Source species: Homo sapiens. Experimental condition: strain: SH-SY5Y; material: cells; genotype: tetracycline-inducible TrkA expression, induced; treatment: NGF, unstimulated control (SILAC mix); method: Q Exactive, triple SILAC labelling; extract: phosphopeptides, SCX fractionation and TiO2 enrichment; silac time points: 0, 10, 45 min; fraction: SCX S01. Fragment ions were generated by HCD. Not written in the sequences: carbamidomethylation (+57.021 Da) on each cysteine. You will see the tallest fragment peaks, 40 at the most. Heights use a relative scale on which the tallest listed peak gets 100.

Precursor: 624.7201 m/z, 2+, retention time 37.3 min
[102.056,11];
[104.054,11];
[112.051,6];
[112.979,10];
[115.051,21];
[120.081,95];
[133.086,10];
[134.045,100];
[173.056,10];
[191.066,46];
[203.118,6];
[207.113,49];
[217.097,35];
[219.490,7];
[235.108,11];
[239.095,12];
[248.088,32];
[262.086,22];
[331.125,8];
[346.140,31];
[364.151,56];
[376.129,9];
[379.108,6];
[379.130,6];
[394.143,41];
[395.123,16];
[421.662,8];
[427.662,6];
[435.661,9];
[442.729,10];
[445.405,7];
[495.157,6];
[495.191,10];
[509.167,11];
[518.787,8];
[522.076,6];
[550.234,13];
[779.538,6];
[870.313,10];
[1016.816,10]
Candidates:
1) FSEMMNNM[+15.9949]GGD [0.50]
2) FSEMM[+15.9949]NNMGGD [0.45]
Localization is not certain.
Protein: Prostaglandin E synthase 3 (PTGES3, Q15185); Organism: Homo sapiens
Assignments (best match):
- 134.045: y1
- 191.066: y2
- 248.088: y3
- 395.123: y4
- 509.167: y5
- 235.108: b2
- 364.151: b3
- 495.191: b4
- 173.056: y2-H2O
- 331.125: y4-CH4SO
- 217.097: b2-H2O
- 346.140: b3-H2O
- 207.113: a2
- 115.051: internal GG
- 262.086: internal NM[+15.9949]
- 376.129: internal NNM[+15.9949]
- 102.056: E immonium
- 104.054: M immonium
- 120.081: F immonium